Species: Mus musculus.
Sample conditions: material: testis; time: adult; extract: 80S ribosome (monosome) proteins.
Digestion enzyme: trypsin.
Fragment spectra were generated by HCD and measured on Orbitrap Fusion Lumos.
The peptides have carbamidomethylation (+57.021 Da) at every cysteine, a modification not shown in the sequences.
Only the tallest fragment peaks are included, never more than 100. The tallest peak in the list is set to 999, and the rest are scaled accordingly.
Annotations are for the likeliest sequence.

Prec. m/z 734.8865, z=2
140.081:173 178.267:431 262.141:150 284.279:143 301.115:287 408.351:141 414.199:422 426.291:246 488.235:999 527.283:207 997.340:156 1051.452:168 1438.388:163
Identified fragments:
262.141 y2 +DK
488.235 y4 +PE
301.115 b2 +(carb)-EQ
414.199 b3 +L
527.283 b4 +I
Peptide call: (carb)-EQLIQNLVPEDK
Certainty: 40%
Measured neutral mass: 1467.758 Da